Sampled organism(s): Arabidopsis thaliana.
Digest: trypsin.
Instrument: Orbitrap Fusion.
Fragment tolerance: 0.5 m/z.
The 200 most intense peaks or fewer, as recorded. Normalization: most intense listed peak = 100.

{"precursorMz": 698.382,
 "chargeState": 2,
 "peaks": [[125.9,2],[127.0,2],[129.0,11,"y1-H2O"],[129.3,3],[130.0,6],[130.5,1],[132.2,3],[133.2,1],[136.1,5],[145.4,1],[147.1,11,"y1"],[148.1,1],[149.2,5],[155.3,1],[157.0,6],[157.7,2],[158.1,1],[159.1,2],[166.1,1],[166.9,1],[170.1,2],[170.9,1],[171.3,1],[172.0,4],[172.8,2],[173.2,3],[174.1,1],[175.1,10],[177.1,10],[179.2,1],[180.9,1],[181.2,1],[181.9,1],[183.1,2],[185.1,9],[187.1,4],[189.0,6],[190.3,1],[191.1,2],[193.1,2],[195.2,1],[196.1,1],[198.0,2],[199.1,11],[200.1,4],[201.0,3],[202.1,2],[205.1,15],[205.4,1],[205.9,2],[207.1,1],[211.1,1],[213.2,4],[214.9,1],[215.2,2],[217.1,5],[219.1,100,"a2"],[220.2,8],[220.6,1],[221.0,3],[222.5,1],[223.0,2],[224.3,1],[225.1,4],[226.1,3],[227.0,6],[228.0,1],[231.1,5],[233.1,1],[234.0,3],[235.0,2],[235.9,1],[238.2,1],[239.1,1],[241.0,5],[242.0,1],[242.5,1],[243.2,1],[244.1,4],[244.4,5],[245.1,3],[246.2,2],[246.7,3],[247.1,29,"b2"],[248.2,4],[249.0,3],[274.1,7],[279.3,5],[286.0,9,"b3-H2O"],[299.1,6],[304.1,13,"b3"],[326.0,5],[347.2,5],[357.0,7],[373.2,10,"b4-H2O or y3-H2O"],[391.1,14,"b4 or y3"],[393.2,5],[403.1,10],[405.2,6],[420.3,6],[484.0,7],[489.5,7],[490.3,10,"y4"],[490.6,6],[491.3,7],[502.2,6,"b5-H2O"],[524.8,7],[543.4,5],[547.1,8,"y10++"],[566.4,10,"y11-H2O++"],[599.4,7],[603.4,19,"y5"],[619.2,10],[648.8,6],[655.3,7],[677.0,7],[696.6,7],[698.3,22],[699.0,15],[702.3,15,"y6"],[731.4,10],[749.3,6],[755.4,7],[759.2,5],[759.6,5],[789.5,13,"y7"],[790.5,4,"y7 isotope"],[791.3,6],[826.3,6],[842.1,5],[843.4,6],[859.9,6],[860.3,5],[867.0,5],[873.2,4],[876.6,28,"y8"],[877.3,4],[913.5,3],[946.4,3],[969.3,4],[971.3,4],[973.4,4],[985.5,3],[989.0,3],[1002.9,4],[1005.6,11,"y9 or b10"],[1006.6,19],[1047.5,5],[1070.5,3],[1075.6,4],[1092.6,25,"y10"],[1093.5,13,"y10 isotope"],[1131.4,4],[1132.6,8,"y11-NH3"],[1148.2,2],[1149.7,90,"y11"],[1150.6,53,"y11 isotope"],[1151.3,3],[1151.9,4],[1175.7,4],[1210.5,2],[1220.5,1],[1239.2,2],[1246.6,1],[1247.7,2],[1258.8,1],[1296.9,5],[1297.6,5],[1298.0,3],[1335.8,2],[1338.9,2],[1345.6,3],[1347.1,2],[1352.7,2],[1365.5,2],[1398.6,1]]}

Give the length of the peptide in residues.
13 residues in total.

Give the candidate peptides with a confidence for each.
#1 VFGSESSVIVMLK (prob. 0.99)

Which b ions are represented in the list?
b2 and b3.

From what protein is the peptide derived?
Jacalin-related lectin 20 (JAL20, O80998), residues 386 to 398 (other genes whose proteins hold it: 2).

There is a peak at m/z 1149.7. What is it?
m/z 1149.7 is labelled y11, which refers to the last 11 residues (GSESSVIVMLK), charge 1+.